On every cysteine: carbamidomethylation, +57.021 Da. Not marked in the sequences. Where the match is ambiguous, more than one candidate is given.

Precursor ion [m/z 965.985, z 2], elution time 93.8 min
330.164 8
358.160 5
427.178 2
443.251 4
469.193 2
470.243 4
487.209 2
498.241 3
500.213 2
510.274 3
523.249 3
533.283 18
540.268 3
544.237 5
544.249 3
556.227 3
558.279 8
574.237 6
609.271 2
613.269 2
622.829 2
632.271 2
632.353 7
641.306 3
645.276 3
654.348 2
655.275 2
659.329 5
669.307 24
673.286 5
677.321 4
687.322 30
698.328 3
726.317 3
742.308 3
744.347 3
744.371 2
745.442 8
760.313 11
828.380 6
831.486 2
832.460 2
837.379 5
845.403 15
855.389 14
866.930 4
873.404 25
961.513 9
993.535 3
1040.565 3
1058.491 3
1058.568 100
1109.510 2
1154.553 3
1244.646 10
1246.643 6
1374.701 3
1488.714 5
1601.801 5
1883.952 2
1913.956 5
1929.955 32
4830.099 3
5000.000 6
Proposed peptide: SLELDEWPSELVQVMR
Confidence: confident
Next best: n/a
PTMs: none
Calculated monoisotopic mass: 1929.9506 Da
Share of listed intensity explained: 66%
Bonds covered: 9 of 15
Observed mass: 1929.955 Da
Order taken from the database: S1-E3, S9-E10, Q13-R16
Assigned peaks: 330.164 is b3, 358.160 is int(ELD), 443.251 is b4, 500.213 is int(EWPS), 533.283 is y4, 540.268 is b5-H2O, 544.237 is int(LDEW), 558.279 is b5, 622.829 is y10²⁺, 632.353 is y5, 654.348 is int(PSELVQ), 659.329 is a6, 669.307 is b6-H2O, 687.322 is b6, 745.442 is y6, 845.403 is a7, 855.389 is b7-H2O, 873.404 is b7, 961.513 is y8, 1040.565 is y9-H2O, 1058.568 is y9, 1244.646 is y10, 1488.714 is y12, 1601.801 is y13

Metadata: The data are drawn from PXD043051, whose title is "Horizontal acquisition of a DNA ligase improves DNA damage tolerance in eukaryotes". The analysed material came from Adineta vaga. Sample details: material: whole animal soluble protein extract. Peptides were produced with trypsin as the protease. MS/MS acquired on timsTOF Pro.